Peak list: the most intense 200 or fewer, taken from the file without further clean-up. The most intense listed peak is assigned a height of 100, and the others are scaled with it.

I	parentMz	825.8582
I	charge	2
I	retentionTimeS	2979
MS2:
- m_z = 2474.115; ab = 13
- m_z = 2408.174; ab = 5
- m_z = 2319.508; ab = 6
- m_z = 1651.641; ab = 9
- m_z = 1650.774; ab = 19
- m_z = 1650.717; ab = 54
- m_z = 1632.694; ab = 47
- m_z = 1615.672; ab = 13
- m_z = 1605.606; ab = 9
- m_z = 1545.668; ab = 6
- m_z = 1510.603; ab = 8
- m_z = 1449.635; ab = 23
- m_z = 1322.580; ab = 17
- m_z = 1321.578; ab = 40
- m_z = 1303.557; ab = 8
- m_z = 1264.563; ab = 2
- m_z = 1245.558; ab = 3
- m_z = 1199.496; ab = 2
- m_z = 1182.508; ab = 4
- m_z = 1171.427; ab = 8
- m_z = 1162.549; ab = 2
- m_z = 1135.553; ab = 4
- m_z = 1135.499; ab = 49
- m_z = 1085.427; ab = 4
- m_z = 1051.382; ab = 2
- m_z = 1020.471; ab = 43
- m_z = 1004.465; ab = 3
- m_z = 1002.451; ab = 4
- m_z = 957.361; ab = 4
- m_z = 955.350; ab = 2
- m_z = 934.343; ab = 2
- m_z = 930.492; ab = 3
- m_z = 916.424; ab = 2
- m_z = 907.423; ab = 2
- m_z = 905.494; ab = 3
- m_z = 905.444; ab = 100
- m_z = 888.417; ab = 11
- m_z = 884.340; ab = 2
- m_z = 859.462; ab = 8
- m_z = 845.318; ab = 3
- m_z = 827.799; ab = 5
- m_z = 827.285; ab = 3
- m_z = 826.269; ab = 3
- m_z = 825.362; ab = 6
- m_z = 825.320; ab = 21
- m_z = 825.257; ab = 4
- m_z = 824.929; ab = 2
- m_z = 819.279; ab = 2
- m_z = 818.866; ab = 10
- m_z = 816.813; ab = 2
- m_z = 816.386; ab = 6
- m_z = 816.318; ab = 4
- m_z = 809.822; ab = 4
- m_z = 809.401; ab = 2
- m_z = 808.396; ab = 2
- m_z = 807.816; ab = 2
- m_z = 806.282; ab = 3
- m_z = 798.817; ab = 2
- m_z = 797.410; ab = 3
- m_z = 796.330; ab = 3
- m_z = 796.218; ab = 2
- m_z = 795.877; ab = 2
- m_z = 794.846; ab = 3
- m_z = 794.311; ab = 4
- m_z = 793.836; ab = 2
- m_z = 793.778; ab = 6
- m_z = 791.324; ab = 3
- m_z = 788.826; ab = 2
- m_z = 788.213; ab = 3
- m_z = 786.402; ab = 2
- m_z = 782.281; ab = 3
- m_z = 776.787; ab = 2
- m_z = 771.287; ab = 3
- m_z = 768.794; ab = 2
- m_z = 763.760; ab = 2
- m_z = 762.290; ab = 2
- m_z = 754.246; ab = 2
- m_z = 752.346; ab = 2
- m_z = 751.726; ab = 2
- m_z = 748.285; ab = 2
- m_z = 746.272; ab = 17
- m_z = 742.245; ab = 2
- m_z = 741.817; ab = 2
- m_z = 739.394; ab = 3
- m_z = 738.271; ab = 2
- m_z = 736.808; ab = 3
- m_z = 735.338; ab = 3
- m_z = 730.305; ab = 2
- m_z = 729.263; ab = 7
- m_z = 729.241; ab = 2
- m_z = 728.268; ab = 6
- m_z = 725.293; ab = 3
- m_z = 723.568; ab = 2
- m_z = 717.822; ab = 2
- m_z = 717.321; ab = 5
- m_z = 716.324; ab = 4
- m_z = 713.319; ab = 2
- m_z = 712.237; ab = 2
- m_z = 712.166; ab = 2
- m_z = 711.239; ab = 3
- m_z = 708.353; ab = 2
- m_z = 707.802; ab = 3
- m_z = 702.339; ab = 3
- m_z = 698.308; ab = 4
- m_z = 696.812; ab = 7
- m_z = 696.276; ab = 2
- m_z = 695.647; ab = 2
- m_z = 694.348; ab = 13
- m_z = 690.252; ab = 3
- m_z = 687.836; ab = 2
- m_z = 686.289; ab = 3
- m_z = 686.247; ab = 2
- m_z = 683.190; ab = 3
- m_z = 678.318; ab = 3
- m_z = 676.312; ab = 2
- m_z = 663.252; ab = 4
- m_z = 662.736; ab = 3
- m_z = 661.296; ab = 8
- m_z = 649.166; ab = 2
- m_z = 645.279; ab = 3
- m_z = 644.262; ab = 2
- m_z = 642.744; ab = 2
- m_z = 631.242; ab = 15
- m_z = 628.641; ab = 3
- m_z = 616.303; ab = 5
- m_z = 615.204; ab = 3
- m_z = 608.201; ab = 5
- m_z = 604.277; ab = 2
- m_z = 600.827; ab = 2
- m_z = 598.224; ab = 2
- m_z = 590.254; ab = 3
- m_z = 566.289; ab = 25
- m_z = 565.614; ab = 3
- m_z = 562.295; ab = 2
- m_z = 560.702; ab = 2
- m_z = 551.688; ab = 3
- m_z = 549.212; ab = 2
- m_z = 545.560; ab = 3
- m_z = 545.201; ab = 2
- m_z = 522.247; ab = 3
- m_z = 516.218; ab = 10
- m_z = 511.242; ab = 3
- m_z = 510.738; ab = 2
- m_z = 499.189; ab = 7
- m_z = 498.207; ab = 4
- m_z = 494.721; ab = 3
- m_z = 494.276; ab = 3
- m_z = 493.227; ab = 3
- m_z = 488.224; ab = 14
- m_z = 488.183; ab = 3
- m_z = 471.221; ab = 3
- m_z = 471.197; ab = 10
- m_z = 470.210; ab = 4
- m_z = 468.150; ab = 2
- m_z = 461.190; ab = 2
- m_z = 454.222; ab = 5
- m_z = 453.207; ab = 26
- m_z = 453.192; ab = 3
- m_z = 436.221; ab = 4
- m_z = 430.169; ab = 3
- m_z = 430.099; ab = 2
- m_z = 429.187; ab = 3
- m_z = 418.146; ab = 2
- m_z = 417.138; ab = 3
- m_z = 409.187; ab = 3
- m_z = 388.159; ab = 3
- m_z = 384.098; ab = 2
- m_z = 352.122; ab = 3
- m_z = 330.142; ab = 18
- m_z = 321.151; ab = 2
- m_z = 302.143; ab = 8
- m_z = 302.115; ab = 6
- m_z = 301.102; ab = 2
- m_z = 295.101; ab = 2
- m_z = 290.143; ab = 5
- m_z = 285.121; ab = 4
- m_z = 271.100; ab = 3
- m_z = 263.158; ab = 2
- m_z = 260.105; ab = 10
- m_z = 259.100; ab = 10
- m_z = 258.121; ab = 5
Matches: {"SNGAWDDPNQLYDR": "near certain"}
Mods: none | Formula: C70H99N21O26 | Calculated monoisotopic mass: 1649.7070 Da | Precursor mass error: -3.1 ppm | Explained intensity: 52% | Bond coverage: 11 of 13 | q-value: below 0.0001 | Measured neutral mass: 1649.702 Da | Residues whose order the peaks leave open: S1-N2, D13-R14
Ions assigned: y7 (905.444) | precursor (1650.717) | y9 (1135.499) | y8 (1020.471) | y10 (1321.578) | y3 (453.207) | y4 (566.289) | y12 (1449.635) | b4 (330.142) | b7 (746.272) | y10+i (1322.580) | b6 (631.242) | a5 (488.224) | y5 (694.348) | y7-NH3 (888.417) | b3 (259.100) | b5 (516.218) | y10-H2O (1303.557) | y10²⁺ (661.296) | a4 (302.143) | y11²⁺ (696.812) | b5-NH3 (499.189) | b7-H2O (728.268) | internal-WD (302.115) | y13-H2O (1545.668) | internal-PNQLY (616.303) | y2 (290.143) | internal-AW (258.121) | b5-H2O (498.207) | y12-H2O²⁺ (716.324) | b9 (957.361) | y8-H2O (1002.451) | b10 (1085.427) | internal-GAWD (430.169) | internal-NGAW (429.187) | internal-WDD (417.138) | y8²⁺+i (511.242) | y6 (808.396) | b7-NH3 (729.241) | y6+i (809.401) | y8²⁺ (510.738)

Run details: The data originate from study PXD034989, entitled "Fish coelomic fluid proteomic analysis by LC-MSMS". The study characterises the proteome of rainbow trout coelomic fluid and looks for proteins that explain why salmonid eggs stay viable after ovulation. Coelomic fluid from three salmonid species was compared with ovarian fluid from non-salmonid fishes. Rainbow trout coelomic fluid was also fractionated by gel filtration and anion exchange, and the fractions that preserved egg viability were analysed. Proteins were subjected to digestion with trypsin. Instrument for these spectra: timsTOF Pro.